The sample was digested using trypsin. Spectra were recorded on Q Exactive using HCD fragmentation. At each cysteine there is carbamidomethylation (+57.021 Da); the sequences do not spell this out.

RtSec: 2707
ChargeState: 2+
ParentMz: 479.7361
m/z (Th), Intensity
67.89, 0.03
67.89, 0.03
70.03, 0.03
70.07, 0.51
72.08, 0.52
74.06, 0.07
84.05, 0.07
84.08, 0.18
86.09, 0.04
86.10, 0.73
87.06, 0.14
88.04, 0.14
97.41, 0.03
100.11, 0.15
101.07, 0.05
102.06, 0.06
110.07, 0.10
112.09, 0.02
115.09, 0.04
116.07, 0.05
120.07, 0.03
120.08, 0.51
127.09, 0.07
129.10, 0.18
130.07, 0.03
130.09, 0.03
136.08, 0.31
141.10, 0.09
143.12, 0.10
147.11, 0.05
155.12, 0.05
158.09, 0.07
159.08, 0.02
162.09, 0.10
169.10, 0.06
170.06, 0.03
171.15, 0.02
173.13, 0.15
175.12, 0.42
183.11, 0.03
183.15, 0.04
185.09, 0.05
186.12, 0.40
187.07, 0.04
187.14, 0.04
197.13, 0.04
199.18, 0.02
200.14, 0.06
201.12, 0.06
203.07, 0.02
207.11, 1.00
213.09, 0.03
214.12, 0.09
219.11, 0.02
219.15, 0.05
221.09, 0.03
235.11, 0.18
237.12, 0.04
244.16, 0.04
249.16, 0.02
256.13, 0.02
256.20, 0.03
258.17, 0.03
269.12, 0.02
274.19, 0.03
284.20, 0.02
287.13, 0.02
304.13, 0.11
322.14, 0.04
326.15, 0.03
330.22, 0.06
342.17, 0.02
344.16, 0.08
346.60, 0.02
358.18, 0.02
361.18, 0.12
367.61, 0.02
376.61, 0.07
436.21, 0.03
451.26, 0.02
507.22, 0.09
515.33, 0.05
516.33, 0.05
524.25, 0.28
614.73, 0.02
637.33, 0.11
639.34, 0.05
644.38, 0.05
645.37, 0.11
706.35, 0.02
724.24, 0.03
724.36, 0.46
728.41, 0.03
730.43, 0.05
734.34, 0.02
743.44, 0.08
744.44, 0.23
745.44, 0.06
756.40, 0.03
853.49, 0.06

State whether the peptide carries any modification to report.
No, none.

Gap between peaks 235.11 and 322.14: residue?
The observed gap, 87.03, agrees with the residue mass of serine (S), 87.03.

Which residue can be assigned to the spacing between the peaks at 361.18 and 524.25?
Observed 163.07, residue mass 163.06, matched to tyrosine (Y).

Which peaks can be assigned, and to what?
175.12 y1; 361.18 y3; 524.25 y4; 637.33 y5; 724.36 y6; 235.11 b2; 322.14 b3; 158.09 y1-NH3; 287.13 y2-NH3; 344.16 y3-NH3; 507.22 y4-NH3; 706.35 y6-H2O; 304.13 b3-H2O; 207.11 a2; 159.08 internal-GE-CO; 173.13 internal-SL-CO; 183.11 internal-SL-H2O; 187.07 internal-GE; 201.12 internal-SL; 221.09 internal-YG; 84.05 imm. E-H2O; 86.10 imm. L/I; 102.06 imm. E; 112.09 imm. R-NH3; 120.08 imm. F; 136.08 imm. Y

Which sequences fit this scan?
SFSLYGER 99%

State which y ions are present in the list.
y1, y3, y4, y5 and y6.

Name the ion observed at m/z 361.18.
That peak, m/z 361.18, is y3: the last 3 residues (GER), charge 1+.

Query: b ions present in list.
b2 and b3.